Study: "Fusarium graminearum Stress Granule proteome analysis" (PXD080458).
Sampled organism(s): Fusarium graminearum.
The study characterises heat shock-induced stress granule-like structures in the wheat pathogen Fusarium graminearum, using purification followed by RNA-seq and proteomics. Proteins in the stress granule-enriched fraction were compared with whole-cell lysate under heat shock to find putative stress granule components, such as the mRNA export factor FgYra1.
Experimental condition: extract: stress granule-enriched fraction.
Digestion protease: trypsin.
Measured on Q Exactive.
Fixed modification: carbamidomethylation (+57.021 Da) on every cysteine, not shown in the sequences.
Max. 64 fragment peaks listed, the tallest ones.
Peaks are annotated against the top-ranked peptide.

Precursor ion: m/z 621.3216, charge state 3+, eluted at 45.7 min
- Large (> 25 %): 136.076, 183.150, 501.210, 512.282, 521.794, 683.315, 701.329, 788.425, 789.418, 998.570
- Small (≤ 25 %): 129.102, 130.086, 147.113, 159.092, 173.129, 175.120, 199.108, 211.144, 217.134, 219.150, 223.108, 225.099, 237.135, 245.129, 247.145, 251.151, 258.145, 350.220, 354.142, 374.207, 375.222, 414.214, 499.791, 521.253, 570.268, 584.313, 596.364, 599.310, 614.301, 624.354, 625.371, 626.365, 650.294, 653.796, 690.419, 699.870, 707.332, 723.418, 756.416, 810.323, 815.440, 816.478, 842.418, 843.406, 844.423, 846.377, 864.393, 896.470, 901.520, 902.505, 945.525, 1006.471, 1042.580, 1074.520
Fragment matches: y1-H2O = 129.102, y1-NH3 = 130.086, Imm-Y = 136.076, y1 = 147.113, int. PI-CO = 183.150, int. PI = 211.144, b2 = 225.099, int. HV = 237.135, int. LH = 251.151, y2-H2O = 258.145, int. LHV = 350.220, b3 = 354.142, int. YPI = 374.207, y3 = 375.222, int. YLH = 414.214, y8^2+ = 499.791, b4 = 501.210, y4 = 512.282, b5 = 614.301, int. PIYLH = 624.354, y5 = 625.371, b6-H2O = 683.315, b6 = 701.329, int. PIYLHV = 723.418, y6 = 788.425, b7-H2O = 846.377, b7 = 864.393, y7 = 901.520, y8 = 998.570, b9 = 1074.520
Call: HSEFISYPIYLHVEK
Probability correct: 99%
Intensity explained: 61%
Bond coverage: 12 of 14
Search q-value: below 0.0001
Source protein: Histidine kinase/HSP90-like ATPase domain-containing protein (FUG_LOCUS511860, A0A2H3H888)
Protein's organism: Gibberella zeae
Measured neutral mass: 1860.943 Da
Residues whose order the peaks leave open: H1-S2, V13-E14